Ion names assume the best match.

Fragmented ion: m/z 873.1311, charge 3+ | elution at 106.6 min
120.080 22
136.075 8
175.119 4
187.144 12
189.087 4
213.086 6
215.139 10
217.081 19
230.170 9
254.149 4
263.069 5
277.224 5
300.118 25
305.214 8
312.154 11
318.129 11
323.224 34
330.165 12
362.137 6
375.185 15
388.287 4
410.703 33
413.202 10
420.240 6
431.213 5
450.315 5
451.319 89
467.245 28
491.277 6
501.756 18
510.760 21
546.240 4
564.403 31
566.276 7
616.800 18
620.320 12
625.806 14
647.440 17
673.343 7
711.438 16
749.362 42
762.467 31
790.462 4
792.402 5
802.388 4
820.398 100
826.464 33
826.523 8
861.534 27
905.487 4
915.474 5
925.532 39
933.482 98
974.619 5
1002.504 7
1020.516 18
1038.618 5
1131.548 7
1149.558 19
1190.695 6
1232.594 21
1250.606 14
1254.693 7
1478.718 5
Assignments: 451.32 y(1), 564.40 y(2), 711.44 y(3), 826.46 y(4), 925.53 y(5), 1038.62 y(6), 1254.69 y(8), 420.24 b(1), 491.28 b(2), 620.32 b(3), 749.36 b(4), 820.40 b(5), 933.48 b(6), 1020.52 b(7), 1149.56 b(8), 1250.61 b(9), 1478.72 b(11), 647.44 y(3)-CH4SO, 762.47 y(4)-CH4SO, 861.53 y(5)-CH4SO, 974.62 y(6)-CH4SO, 1190.70 y(8)-CH4SO, 802.39 b(5)-H2O, 915.47 b(6)-H2O, 1002.50 b(7)-H2O, 1131.55 b(8)-H2O, 1232.59 b(9)-H2O, 792.40 a(5), 905.49 a(6), 187.14 TI-CO internal, 189.09 SQ(+0.98)-CO internal, 215.14 TI internal, 217.08 SQ(+0.98) internal, 263.07 DM(+15.99) internal, 300.12 SQ(+0.98)T-H2O internal, 312.15 ISQ(+0.98)-H2O internal, 318.13 SQ(+0.98)T internal, 330.17 ISQ(+0.98) internal, 362.14 VDM(+15.99) internal, 431.21 ISQ(+0.98)T internal, 305.21 intact tag
Top candidate: (+304.21)-DAEEAISQ(+0.98)TIDTIVDM(+15.99)IK(+304.21) (very strong, 99%)
Formula: C100[13C]14H191N21[15N]4O41S
Precursor error: +0.5 ppm
Backbone bonds with an ion: 17 of 17

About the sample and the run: The origin of the sample is Homo sapiens. Peptides were produced with trypsin as the protease. The fragmentation method was HCD, and the measurements were made on Orbitrap Exploris 480.